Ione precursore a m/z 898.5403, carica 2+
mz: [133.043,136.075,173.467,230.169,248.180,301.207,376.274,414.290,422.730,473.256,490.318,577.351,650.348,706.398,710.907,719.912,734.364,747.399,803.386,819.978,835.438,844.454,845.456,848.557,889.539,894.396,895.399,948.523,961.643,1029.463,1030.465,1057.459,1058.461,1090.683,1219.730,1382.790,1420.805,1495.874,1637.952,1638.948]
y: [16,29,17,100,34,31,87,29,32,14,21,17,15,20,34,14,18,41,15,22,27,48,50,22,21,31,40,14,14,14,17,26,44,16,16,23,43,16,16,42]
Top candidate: [TMT6plex]-ALYEEIK[TMT6plex]DK[TMT6plex], near certain, 99%
Mods: a TMT 6/10/11-plex tag on the N-terminus, a TMT 6/10/11-plex tag on K7 and a TMT 6/10/11-plex tag on K9; Formula: C74[13C]12H141N14[15N]3O23; Precursor mass error: -2.2 ppm; Matched intensity: 49%; Residues the ladder does not order: K7-D8
Assignments: 136.08 (Imm-Y), 230.17 (intact tag), 301.21 (b1), 376.27 (y1), 414.29 (b2), 577.35 (b3), 706.40 (b4), 710.91 (b8(2+)), 835.44 (b5), 848.56 (y3), 889.54 (precursor-18(2+)), 948.52 (b6), 961.64 (y4), 1090.68 (y5), 1219.73 (y6), 1382.79 (y7), 1420.81 (b8), 1495.87 (y8)

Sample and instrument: Sample species: Thermochaetoides thermophila. Conditions of this sample: strain: CGMCC 3.17990; material: mycelium; medium: CCM medium; time: 3 days growth; temperature: 30, 50 and 55 °C mixed in one TMT set; fraction: 17. The proteins underwent trypsin digestion. MS/MS on Q Exactive Plus, fragmentation by HCD.